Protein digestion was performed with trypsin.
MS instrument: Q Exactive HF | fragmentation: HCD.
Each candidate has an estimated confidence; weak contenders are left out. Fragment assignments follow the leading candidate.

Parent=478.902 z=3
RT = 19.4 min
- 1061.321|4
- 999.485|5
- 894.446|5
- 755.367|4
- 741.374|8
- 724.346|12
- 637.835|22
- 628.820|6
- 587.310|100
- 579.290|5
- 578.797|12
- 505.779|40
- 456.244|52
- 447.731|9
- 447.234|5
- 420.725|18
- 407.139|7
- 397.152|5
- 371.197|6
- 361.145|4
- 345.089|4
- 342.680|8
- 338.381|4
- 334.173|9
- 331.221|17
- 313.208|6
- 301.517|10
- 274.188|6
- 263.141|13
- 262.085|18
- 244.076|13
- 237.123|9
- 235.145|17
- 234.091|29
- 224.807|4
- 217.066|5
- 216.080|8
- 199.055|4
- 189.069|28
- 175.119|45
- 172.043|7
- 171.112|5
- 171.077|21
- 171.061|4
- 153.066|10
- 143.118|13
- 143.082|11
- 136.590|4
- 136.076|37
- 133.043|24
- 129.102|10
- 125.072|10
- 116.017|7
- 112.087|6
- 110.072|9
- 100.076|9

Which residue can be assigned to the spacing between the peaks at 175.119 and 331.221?
The observed gap, 156.102, agrees with the residue mass of arginine (R), 156.101.

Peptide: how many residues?
Its length is 12 residues.

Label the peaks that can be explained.
y1 +R at 175.119; y2 +R at 331.221; y5²⁺ +HSE at 342.680; y6 +G at 741.374; y7²⁺ +V at 420.725; y8²⁺ +A at 456.244; y9²⁺ +V at 505.779; y10²⁺ +Y at 587.310; y11²⁺ +T at 637.835; b2 +C[+57.0215]T at 262.085; y2-H2O at 313.208; y6-NH3 at 724.346; y8-NH3 at 894.446; y8-H2O²⁺ at 447.234; y8-NH3²⁺ at 447.731; y10-NH3²⁺ at 578.797; b2-H2O at 244.076; b3-H2O at 407.139; a1 at 133.043; a2 at 234.091; a3 at 397.152; int VA-CO at 143.118; int VA at 171.112; int YV-CO at 235.145; int YV at 263.141; imm H at 110.072; imm R-NH3 at 112.087; imm Y at 136.076

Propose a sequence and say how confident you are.
C[+57.0215]TYVAVGHSERR [99%]